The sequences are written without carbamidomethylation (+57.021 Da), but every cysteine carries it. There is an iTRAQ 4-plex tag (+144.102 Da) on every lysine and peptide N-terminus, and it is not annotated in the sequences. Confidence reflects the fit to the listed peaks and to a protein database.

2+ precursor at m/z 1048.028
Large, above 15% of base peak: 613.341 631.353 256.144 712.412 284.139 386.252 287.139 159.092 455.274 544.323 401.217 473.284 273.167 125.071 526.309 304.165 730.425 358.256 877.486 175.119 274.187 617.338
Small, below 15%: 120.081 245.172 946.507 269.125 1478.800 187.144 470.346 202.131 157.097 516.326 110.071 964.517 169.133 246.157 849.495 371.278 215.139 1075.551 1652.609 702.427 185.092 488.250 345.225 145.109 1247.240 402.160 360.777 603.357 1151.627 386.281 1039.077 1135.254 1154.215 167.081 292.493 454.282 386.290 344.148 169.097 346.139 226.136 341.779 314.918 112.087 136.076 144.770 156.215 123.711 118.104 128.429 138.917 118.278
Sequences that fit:
#1 GALSASVFSEGQTLDSPWV, 99%
Calculated mass: 2094.0391 Da; Matched intensity: 75%; Cleavages seen: 12 of 18; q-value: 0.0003; Protein match: Methylthioribose-1-phosphate isomerase (Mri1, Q9CQT1); Organism: Mus musculus; Stretches of unproven order: E10-D15, W18-V19
Peak identities: b6-H2O at 613.341 | b6 at 631.353 | internal PW-CO at 256.144 | b7-H2O at 712.412 | internal PW at 284.139 | b3 at 386.252 | W immonium at 159.092 | b4-H2O at 455.274 | b5 at 544.323 | y3 at 401.217 | b4 at 473.284 | b2 at 273.167 | b5-H2O at 526.309 | y2 at 304.165 | b7 at 730.425 | a3 at 358.256 | b8 at 877.486 | F immonium at 120.081 | a2 at 245.172 | b9-H2O at 946.507 | internal TL-CO at 187.144 | b1 at 202.131 | internal SP-CO at 157.097 | a5 at 516.326 | b9 at 964.517 | a8 at 849.495 | internal TL at 215.139 | b10-H2O at 1075.551 | a7 at 702.427 | internal SP at 185.092 | y4 at 488.250 | whole tag at 145.109 | internal SEGQ at 402.160 | a6 at 603.357 | internal SP-H2O at 167.081

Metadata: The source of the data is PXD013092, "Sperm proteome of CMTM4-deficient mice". Sample from Mus musculus. Experimental condition: material: sperm; itraq mix: Cmtm4 knockout and wild type. The digest was prepared with trypsin. Instrument = Q Exactive.